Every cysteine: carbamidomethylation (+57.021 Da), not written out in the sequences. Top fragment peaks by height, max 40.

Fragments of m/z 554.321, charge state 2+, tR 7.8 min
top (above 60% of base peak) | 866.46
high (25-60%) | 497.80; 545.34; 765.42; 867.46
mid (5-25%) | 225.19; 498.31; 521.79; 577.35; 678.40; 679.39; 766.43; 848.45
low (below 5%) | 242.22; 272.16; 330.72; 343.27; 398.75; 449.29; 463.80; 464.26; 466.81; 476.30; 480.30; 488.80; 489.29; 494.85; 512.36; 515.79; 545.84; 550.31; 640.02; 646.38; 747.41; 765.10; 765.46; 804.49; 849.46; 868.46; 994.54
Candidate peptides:
  IKTSTTVRTT: 0.99
PTMs: none | Formula: C46H86N14O17 | Calculated monoisotopic mass: 1106.6295 Da | Observed mass: 1106.627 Da | Specificity: one end was not made by the enzyme
Matched peaks:
- b2-17, 225.19
- b2, 242.22
- b3, 343.27
- y4, 476.30
- y9^2, 497.80
- precursor-18^2, 545.34
- y5, 577.35
- y6, 678.40
- y7-18, 747.41
- y7, 765.42
- y8-18, 848.45
- y8, 866.46
- y8 iso1, 867.46
- y9, 994.54

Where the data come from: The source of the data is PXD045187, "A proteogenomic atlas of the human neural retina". Organism(s): Homo sapiens. Experimental condition: material: neural retina; clinical group: healthy (no visual impairment). Enzyme: chymotrypsin. Acquisition was done on timsTOF Pro 2. Fragments were measured at unit resolution, so match them within 0.5 m/z.